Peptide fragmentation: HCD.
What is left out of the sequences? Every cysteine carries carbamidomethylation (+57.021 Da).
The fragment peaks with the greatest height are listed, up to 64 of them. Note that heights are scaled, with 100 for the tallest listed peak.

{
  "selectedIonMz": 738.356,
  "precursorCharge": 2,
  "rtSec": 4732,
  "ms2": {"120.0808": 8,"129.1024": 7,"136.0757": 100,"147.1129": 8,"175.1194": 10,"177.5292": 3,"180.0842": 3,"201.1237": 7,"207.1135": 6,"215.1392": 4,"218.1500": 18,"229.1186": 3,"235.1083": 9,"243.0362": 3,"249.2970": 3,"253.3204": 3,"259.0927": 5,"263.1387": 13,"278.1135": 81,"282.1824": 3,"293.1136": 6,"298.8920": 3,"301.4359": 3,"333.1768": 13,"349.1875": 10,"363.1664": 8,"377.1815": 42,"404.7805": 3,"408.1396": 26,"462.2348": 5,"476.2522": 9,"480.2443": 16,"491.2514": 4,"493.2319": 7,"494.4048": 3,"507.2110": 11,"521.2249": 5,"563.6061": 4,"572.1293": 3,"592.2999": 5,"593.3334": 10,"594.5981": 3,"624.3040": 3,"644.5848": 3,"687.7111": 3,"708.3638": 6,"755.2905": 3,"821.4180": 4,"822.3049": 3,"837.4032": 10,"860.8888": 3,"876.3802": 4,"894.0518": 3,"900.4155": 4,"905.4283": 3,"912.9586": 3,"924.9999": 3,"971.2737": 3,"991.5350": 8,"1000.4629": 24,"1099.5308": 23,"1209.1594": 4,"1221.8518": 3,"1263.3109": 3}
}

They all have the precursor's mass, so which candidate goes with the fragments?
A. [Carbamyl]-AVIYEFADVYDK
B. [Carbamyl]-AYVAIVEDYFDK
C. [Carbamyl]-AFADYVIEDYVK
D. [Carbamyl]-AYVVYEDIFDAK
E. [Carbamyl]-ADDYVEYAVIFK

Option D, [Carbamyl]-AYVVYEDIFDAK. Matched b and y fragment ions: 2 for A, 4 for B, 1 for C, 11 for D and 1 for E.

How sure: almost certain, 99%
Labelled peaks: {"imm(Y)": 136.0757, "b2": 278.1135, "b3": 377.1815, "internal YED": 408.1396, "y8": 1000.4629, "y9": 1099.5308, "y2": 218.1500, "y4": 480.2443, "internal YV": 263.1387, "y3": 333.1768, "internal VYED": 507.2110, "y5": 593.3334, "a3": 349.1875, "y7": 837.4032, "b4": 476.2522, "imm(F)": 120.0808, "y1": 147.1129, "y1-H2O": 129.1024, "y2-NH3": 201.1237, "internal YE": 293.1136, "y4-H2O": 462.2348, "internal YEDI": 521.2249, "internal VVYE": 491.2514, "internal DI": 229.1186}